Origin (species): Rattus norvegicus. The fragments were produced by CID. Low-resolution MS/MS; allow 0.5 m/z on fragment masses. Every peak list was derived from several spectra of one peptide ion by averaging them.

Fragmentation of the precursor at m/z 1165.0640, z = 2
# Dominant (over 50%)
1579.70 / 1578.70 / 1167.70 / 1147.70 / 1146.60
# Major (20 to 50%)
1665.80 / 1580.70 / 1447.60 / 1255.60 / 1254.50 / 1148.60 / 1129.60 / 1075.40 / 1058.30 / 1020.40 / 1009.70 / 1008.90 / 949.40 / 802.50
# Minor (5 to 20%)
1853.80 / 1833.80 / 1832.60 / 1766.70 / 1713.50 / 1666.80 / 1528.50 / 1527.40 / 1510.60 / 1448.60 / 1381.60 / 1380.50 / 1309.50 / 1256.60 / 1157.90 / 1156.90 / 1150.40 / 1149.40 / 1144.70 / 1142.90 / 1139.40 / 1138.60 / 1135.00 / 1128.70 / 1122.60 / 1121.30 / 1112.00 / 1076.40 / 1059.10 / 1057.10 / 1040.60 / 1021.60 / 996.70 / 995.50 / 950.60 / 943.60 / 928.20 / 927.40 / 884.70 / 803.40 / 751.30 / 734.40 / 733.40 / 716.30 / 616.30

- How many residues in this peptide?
  21 residues long.

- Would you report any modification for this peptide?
  None to report.

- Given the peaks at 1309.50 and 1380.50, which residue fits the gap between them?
  A gap of 71.00 fits alanine (A), residue mass 71.04.

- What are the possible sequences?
  NVVYSTSPNISFAFGEQNQAR - 0.99

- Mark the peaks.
  y5	616.30
b7-H2O	733.40
b7	751.30
y7	802.50
y7 isotope	803.40
y17²⁺	927.40
y8	949.40
y8 isotope	950.60
y18²⁺	1008.90
y9	1020.40
y9 isotope	1021.60
b10	1075.40
b10 isotope	1076.40
y10	1167.70
y11	1254.50
y11 isotope	1255.60
b12	1309.50
b13	1380.50
b13 isotope	1381.60
b14-NH3	1510.60
y14	1578.70
y14 isotope	1579.70
y15	1665.80
y15 isotope	1666.80
y16	1766.70
y17	1853.80